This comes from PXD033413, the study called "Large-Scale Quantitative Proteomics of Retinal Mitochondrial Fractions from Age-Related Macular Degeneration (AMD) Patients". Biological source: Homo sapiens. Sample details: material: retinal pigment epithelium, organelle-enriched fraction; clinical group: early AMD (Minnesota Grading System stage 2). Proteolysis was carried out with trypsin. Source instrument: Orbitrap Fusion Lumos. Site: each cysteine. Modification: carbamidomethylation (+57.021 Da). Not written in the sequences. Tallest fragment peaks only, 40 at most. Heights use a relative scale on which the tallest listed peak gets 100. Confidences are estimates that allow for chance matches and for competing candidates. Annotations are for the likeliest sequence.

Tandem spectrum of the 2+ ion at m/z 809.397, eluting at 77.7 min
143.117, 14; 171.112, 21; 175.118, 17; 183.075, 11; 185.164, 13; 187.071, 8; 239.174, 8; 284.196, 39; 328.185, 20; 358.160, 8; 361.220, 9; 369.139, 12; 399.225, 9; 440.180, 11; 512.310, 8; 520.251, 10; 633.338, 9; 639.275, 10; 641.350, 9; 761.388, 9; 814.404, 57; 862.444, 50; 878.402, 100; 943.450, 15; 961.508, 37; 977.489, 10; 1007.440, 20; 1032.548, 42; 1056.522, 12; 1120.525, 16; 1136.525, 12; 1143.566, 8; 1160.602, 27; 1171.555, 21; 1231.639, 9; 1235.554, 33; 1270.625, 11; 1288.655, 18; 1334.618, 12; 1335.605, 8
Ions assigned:
y1: 175.118
b2-H2O: 183.075
b4-H2O: 369.139
b5-H2O: 440.180
y4: 520.251
y5: 633.338
b7-H2O: 639.275
y6: 761.388
y7: 862.444
y8: 961.508
y9: 1032.548
y10-NH3: 1143.566
y10: 1160.602
y11: 1231.639
y12-H2O: 1270.625
y12: 1288.655
ID: EAEGAQAVTQLMVDR [high]
Mods: none | Molecular formula: C66H112N20O25S | Theoretical neutral mass: 1616.7828 Da | Matched intensity: 38% | Cleavages seen: 10 of 14 | From protein: AP-3 complex subunit delta-1 (AP3D1, O14617) | Residues: 542-556 | Protein's organism: Homo sapiens | Precursor neutral mass: 1616.779 Da | Specificity: one end was not made by the enzyme | Stretches of unproven order: E1-E3, M12-D14